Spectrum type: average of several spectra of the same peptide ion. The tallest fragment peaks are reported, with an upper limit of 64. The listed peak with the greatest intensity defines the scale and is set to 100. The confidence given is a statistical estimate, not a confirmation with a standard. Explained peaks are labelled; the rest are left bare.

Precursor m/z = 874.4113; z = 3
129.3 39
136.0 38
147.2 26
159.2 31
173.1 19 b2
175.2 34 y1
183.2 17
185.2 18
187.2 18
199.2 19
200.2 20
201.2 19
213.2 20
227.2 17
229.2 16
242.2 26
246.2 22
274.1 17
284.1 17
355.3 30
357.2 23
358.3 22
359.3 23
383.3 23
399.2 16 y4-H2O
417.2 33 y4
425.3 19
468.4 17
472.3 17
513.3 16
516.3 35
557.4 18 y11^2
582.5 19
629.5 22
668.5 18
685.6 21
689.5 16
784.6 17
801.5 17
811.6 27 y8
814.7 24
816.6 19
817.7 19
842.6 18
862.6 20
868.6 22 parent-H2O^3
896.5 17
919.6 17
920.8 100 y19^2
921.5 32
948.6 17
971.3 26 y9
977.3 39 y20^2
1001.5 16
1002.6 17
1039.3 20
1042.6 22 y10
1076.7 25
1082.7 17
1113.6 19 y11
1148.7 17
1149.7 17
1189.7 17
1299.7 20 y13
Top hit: GDNPDAVIPGLMAAGEAAC(+57.02)ASVHGANR
How sure: high
Modified residues: carbamidomethylation on C19
Chemical formula: C107H173N35O38S2
Theoretical neutral mass: 2620.2122 Da
Intensity explained: 27%
Bonds covered: 10 of 26

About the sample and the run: The sample is from Zea mays. Ions fragmented via HCD. Fragment tolerance: 0.5 m/z.